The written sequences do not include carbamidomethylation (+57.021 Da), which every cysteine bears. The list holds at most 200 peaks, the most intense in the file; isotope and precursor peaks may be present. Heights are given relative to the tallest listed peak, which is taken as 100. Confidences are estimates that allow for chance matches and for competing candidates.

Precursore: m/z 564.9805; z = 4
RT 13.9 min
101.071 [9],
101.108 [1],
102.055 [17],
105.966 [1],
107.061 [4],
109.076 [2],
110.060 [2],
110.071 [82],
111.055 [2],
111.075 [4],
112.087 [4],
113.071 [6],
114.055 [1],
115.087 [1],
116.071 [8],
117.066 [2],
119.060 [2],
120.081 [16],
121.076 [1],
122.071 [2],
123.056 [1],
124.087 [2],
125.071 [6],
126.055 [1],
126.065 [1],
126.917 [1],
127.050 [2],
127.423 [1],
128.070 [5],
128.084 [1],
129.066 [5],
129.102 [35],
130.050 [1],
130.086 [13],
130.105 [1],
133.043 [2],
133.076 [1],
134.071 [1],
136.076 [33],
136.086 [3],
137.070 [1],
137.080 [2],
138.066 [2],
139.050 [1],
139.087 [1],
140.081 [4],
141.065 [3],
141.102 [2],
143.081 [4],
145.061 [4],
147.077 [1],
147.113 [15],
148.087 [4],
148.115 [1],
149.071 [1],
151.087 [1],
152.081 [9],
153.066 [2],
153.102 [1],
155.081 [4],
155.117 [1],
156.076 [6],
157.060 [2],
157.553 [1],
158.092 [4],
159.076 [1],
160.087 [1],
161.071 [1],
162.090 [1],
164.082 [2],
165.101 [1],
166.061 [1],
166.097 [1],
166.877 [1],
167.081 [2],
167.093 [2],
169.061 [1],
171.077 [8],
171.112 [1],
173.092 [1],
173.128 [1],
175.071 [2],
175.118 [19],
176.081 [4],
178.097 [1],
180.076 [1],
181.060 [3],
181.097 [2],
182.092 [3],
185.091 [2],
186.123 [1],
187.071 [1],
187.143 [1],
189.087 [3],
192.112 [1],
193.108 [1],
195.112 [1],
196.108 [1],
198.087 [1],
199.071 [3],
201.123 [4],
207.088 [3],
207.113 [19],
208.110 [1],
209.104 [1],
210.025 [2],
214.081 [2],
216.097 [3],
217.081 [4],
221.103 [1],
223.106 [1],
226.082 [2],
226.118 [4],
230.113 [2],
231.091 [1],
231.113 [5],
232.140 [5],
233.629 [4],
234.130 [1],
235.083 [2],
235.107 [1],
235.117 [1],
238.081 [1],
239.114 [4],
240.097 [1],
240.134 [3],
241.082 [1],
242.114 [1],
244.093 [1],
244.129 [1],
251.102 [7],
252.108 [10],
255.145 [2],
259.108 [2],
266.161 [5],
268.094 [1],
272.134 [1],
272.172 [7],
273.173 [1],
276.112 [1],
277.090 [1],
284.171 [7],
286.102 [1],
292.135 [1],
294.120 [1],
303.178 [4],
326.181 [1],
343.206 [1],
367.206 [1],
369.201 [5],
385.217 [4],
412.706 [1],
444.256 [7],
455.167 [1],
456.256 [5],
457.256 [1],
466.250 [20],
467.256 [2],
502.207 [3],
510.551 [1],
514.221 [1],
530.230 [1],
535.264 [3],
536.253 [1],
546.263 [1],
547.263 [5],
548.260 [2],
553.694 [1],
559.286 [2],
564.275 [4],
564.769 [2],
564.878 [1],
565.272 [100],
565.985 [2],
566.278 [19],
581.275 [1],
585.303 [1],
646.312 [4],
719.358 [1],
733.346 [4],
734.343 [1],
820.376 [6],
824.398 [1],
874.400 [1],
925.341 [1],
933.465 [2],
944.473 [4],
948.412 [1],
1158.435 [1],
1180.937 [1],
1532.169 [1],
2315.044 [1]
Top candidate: GSSTDYQESM[Oxidation]DTDKDDPHGR - probable, 90%
Modifications: oxidation on M10 | Calculated monoisotopic mass: 2255.8873 Da | Explained intensity: 28% | Bonds covered: 7 of 19 | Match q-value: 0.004 | Protein match: Basic helix-loop-helix ARNT-like protein 1 (BMAL1, O00327) | Location: 41-60 | Protein's organism: Homo sapiens | Order not fixed by the main ion series: G1-S2, S3-D13, K14-D15
What each peak is: 101.071 (immonium Q), 101.108 (immonium K), 102.055 (immonium E), 110.071 (immonium H), 111.075 (immonium H+i), 112.087 (immonium R-17), 117.066 (a2), 127.050 (b2-18), 136.076 (immonium Y), 137.080 (immonium Y+i), 145.061 (b2), 158.092 (y1-17), 175.118 (y1), 214.081 (b3-18), 232.140 (y2), 233.629 (y4(2+)), 234.130 (y4(2+)+i), 369.201 (y3), 412.706 (y7(2+)), 466.250 (y4), 467.256 (y4+i), 581.275 (y5), 824.398 (y7)

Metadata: The material is from Homo sapiens. The sample was digested using trypsin. How were the spectra acquired? On Q Exactive, using HCD.